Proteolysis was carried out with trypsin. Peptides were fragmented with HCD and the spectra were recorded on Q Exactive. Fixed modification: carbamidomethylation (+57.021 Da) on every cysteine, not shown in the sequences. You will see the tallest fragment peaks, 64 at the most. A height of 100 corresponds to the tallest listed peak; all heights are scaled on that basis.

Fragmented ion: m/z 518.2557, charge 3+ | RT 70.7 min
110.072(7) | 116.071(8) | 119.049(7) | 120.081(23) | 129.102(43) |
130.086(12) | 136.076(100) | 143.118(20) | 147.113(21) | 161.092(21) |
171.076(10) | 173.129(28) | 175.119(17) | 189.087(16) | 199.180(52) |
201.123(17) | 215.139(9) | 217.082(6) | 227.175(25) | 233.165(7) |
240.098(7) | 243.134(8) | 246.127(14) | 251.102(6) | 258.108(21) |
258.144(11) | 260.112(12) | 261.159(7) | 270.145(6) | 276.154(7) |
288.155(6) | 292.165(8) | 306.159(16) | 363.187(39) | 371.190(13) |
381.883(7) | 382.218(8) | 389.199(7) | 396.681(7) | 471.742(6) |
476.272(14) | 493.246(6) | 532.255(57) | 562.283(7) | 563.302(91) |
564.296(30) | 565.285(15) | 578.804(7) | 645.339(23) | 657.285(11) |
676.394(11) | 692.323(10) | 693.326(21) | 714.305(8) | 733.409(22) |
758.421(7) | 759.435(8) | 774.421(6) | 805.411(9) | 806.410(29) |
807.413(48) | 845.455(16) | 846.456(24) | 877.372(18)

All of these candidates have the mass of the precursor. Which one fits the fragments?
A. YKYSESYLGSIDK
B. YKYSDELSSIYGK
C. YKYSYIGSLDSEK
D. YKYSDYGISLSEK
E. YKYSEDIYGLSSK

Answer: D, YKYSDYGISLSEK.

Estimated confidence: almost certain
Peak assignments:
Y immonium 136.076
y5 563.302
y1-H2O 129.102
y3 363.187
y7 733.409
y1 147.113
b7 877.372
y4 476.272
y1-NH3 130.086
y2-H2O 258.144
y6 676.394
b5 657.285
b2 292.165
y2 276.154
int. SLS 288.155
int. SLS-H2O 270.145